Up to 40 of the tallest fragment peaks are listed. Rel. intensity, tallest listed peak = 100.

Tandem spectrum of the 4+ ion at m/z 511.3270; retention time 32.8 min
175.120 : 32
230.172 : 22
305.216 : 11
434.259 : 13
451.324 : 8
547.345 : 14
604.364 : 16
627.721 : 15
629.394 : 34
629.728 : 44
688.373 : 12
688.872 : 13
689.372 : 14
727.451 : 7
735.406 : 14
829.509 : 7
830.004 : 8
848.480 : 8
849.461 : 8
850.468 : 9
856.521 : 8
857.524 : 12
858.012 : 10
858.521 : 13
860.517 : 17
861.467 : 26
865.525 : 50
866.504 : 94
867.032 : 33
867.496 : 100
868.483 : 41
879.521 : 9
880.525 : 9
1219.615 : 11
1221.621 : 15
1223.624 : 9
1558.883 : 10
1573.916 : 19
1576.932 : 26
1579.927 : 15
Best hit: (tmtpro)-EIVRDIK(tmtpro)EK(tmtpro) (confidence 90%)
PTMs: a TMTpro tag on the N-terminus, a TMTpro tag on K7 and a TMTpro tag on K9 | Elemental formula: C73[13C]21H163N17[15N]6O25 | Precursor mass error: +3.5 ppm | Share of listed intensity explained: 6% | Cleavages seen: 3 of 8 | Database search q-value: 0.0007 | Order not shown by the fragments: V3-E8
What each peak is: 547.345 b2 | 434.259 b1 | 305.216 tag ion | 451.324 y1

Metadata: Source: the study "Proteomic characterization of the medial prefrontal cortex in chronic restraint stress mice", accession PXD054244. organism=Mus musculus. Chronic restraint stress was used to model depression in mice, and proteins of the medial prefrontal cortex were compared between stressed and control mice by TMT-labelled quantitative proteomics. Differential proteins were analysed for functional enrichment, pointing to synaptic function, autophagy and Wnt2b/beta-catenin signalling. Conditions of this sample: material: medial prefrontal cortex. The digestion used trypsin. Which instrument? Orbitrap Fusion Lumos.